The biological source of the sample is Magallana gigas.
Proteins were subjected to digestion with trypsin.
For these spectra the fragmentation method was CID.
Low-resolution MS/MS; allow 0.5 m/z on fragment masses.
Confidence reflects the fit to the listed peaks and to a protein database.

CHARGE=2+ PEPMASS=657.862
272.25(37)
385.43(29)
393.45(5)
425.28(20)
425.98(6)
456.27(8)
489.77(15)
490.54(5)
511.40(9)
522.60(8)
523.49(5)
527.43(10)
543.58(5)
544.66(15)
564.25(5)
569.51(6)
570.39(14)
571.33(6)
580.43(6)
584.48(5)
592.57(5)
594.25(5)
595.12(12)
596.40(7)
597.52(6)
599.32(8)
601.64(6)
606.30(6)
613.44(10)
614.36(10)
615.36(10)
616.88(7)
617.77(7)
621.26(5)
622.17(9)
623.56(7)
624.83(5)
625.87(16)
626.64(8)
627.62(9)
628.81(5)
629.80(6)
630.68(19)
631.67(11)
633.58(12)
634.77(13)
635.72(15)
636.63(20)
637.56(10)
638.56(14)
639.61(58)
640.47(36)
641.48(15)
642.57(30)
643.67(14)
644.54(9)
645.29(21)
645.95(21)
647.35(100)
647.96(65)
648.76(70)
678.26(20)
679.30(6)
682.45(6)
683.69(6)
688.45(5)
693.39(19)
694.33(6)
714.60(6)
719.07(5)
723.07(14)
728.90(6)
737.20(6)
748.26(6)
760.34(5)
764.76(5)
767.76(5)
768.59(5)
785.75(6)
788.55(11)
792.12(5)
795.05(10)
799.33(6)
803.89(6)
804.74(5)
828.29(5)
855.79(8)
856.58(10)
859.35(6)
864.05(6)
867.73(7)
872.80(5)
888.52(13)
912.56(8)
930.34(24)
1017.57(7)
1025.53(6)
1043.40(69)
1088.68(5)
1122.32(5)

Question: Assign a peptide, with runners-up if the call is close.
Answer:
* LLAEGDM[Oxidation]IAIPR: 0.99

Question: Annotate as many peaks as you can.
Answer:
| m/z | ion |
|---|---|
| 272.25 | y2+ |
| 385.43 | y3+ |
| 456.27 | y4+ |
| 569.51 | y5+ |
| 888.52 | y8+ |
| 1017.57 | y9+ |
| 599.32 | b6+ |
| 859.35 | b8+ |
| 930.34 | b9+ |
| 1043.40 | b10+ |
| 912.56 | b9-H2O+ |
| 1025.53 | b10-H2O+ |
| 648.76 | prec-H2O++ |